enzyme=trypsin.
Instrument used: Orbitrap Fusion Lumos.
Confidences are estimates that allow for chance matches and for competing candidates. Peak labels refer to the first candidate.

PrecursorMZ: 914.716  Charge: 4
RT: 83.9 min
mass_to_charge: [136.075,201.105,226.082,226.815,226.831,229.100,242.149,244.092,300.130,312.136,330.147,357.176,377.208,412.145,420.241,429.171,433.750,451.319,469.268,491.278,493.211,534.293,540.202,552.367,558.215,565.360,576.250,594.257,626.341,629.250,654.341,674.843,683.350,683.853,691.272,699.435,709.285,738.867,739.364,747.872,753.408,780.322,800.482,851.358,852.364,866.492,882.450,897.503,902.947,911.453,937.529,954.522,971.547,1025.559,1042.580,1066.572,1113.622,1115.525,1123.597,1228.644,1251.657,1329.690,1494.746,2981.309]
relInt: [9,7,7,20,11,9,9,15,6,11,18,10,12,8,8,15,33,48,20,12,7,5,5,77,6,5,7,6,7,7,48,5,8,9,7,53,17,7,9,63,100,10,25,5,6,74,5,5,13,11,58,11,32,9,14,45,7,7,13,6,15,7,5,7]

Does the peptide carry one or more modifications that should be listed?
Yes. To report: a TMTpro tag on the N-terminus and a TMTpro tag on K28.

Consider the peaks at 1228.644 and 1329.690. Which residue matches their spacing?
Between the peaks lies a gap of 101.046, matching threonine (T), for which the residue mass is 101.048.

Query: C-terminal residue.
Lysine [K].

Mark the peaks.
451.319 y1 +K[+304.2071]; 552.367 y2 +T; 699.435 y3 +F; 800.482 y4 +T; 971.547 y6 +GN; 1042.580 y7 +A; 1113.622 y8 +A; 1228.644 y9 +D; 1329.690 y10 +T; 911.453 y14++; 420.241 b1 +[+304.2071]-D; 491.278 b2 +A; 654.341 b3 +Y; 753.408 b4 +V; 866.492 b5 +L; 937.529 b6 +A; 1066.572 b7 +E; 1123.597 b8 +G; 1251.657 b9 +Q; 1494.746 b11 +NE; 897.503 y5-NH3; 954.522 y6-NH3; 1025.559 y7-NH3; 902.947 y14-NH3++; 626.341 a3; 201.105 internal PM-CO; 226.082 internal NE-H2O; 229.100 internal PM; 242.149 internal LQ; 244.092 internal NE; 300.130 internal GQN; 312.136 internal PMT-H2O; 330.147 internal PMT; 357.176 internal NEL; 429.171 internal EGQN; 493.211 internal PMTY; 594.257 internal PMTYT; 709.285 internal PMTYTD; 136.075 immonium Y

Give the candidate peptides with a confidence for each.
[+304.2071]-DAYVLAEGQNELQVPMTYTDAAGNTFTK[+304.2071] (confidence 99%)

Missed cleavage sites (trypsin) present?
None.

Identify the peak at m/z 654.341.
The signal at m/z 654.341 is annotated b3: the first 3 residues (DAY), charge 1+.